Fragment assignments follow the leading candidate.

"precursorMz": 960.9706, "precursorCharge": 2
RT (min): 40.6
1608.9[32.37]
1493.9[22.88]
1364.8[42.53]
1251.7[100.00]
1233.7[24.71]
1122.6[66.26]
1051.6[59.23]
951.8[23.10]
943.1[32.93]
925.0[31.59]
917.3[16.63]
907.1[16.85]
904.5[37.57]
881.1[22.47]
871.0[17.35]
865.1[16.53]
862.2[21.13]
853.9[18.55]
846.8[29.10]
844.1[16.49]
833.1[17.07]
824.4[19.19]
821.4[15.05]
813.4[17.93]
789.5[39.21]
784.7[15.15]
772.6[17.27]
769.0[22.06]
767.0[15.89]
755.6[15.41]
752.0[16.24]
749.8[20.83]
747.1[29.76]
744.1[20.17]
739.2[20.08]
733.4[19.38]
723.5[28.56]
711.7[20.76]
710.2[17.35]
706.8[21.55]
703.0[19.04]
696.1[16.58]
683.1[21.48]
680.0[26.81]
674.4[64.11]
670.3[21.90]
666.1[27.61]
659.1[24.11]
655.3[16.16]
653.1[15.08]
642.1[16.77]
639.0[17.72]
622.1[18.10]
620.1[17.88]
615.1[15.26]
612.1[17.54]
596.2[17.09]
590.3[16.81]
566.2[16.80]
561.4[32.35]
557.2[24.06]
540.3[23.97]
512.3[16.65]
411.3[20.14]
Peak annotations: b4-NH3 (411.3), b5-NH3 (540.3), b5 (557.2), y5 (561.4), b6 (670.3), y6 (674.4), y12++ (683.1), y7 (789.5), y8 (904.5), y9 (1051.6), y10 (1122.6), y11 (1251.7), y12 (1364.8), y13 (1493.9), y14 (1608.9)
Possible identities: {"QALDEIEAFDDLPFAAR": 0.99}
Elemental formula: C86H129N21O29 | Theoretical neutral mass: 1919.9265 Da | Mass error: +0.1 ppm | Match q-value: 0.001 | Neutral mass: 1919.927 Da | Residues whose order the peaks leave open: Q1-L3, P13-R17

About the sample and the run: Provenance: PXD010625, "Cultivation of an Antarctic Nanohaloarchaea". The sample: run type: fraction series; organism: Candidatus Nanohaloarchaeum antarcticus with Halorubrum lacusprofundi (enrichment co-culture); material: cells (whole cell protein extract); extract: SDS-PAGE gel slice, in-gel trypsin digest; fraction: gel slice above 315 kDa. Digestion protease: trypsin. Mass spectrometer used: Orbitrap Fusion Lumos. Fragment masses are of low resolution, good to about 0.5 m/z.